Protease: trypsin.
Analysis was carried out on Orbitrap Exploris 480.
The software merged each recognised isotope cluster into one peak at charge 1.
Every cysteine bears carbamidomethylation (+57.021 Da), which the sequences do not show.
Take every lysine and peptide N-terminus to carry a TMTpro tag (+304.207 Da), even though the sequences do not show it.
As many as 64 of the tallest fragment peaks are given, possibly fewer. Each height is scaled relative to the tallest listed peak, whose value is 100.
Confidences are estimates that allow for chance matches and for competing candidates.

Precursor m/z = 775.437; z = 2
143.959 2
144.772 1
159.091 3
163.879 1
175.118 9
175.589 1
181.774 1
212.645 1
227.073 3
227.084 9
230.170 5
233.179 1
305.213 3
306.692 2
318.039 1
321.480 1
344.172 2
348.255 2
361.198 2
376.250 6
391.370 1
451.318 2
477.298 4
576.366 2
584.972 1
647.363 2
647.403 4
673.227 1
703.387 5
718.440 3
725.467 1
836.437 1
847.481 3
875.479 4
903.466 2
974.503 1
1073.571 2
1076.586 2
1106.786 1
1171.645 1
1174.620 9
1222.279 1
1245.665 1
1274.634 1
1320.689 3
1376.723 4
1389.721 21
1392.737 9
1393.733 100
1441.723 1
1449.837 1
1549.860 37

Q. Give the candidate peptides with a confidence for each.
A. ATVAAEQTLWR
Certainty: high
Close rivals: n/a

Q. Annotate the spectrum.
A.
175.118  y1+
361.198  y2+
703.387  y5+
903.466  y7+
974.503  y8+
1073.571  y9+
1174.620  y10+
376.250  b1+
477.298  b2+
576.366  b3+
647.403  b4+
718.440  b5+
847.481  b6+
1076.586  b8+
344.172  y2-NH3+
348.255  a1+
1549.860  p+
159.091  imm W
305.213  cleaved tag

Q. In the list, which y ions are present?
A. y1, y2, y5, y7, y8, y9 and y10.

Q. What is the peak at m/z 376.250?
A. The peak at m/z 376.250 belongs to b1+, i.e. the first residue (A), charge 1+.

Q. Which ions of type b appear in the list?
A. b1, b2, b3, b4, b5, b6 and b8.

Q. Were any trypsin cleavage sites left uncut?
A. Count: 0.